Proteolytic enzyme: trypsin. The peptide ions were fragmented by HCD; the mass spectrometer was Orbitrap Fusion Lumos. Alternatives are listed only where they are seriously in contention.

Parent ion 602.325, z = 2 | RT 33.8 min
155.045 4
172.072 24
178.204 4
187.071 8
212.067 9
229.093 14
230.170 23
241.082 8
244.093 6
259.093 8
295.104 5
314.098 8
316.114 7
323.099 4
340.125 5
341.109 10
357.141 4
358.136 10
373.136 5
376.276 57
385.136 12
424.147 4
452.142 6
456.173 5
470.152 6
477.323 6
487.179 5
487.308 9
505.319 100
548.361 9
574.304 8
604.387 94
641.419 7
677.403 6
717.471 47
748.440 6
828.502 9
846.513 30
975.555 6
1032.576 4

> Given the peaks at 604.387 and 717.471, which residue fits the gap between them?
Observed 113.084, residue mass 113.084, matched to leucine or isoleucine (L/I).

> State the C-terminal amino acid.
Lysine (K)

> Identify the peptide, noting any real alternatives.
NGGEELVEK(+229.16) - near certain, 99%

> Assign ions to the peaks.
[(155.045, "b2-NH3+"), (172.072, "b2+"), (187.071, "internal-GE"), (212.067, "b3-NH3+"), (229.093, "b3+"), (230.170, "tag ion"), (241.082, "internal-EE-H2O"), (244.093, "internal-GGE"), (259.093, "internal-EE"), (316.114, "internal-GEE"), (340.125, "b4-H2O+"), (341.109, "b4-NH3+"), (358.136, "b4+"), (373.136, "internal-GGEE"), (376.276, "y1+"), (470.152, "b5-NH3+"), (487.179, "b5+"), (487.308, "y2-H2O+"), (505.319, "y2+"), (604.387, "y3+"), (717.471, "y4+"), (828.502, "y5-H2O+"), (846.513, "y5+"), (975.555, "y6+"), (1032.576, "y7+")]

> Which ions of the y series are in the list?
y1, y2, y3, y4, y5, y6 and y7.

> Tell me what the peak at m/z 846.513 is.
m/z 846.513 is identified as y5+, representing the last 5 residues (ELVEK), charge 1+.

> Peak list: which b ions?
b2, b3, b4 and b5.

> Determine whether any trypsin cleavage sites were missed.
Count: 0.